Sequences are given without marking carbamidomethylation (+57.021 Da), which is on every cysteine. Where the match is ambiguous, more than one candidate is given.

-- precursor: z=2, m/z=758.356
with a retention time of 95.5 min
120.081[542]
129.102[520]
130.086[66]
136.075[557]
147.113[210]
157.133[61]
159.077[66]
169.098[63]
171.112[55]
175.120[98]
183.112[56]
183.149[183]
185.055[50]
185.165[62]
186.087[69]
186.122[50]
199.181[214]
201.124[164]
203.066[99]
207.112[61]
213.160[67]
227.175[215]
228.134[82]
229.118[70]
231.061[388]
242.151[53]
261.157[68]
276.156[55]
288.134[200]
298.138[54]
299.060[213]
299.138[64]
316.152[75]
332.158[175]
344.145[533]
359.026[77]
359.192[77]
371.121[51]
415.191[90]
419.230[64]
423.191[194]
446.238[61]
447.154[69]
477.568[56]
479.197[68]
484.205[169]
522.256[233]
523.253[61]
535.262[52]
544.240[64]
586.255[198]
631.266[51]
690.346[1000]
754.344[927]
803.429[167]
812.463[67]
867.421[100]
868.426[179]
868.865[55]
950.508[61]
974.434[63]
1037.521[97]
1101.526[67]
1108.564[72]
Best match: DDIASFLPAYM(+15.99)EK
ID confidence: 99%
Modified residues: oxidation on M11
Molecular formula: C68H102N14O23S
Theoretical neutral mass: 1514.6963 Da
Intensity explained: 72%
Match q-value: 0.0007
Residues the ladder does not order: S5-F6, P8-A9
Fragment ions:
Imm-F	120.08
y1-H2O	129.10
y1-NH3	130.09
Imm-Y	136.08
y1	147.11
internal AS	159.08
internal PA	169.10
internal DI-CO	201.12
a2	203.07
internal DI	229.12
b2	231.06
internal FL	261.16
y2	276.16
a3	316.15
internal PAY	332.16
b3	344.15
y3-CH4SO	359.19
internal IASF	419.23
y3	423.19
internal PAYM(+15.99)	479.20
b5-H2O	484.21
y4-CH4SO	522.26
y4-CH4SO iso1	523.25
y4	586.26
b6-H2O	631.27
y6-CH4SO	690.35
y6	754.34
y7-CH4SO	803.43
y7	867.42
y8-CH4SO	950.51
y9-CH4SO	1037.52
y9	1101.53
y10-CH4SO	1108.56

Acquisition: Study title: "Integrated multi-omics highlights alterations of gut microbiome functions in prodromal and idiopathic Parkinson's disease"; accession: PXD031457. Sample conditions: organism: human gut metagenome; material: feces. Proteolytic enzyme: trypsin. Instrument: Q Exactive HF.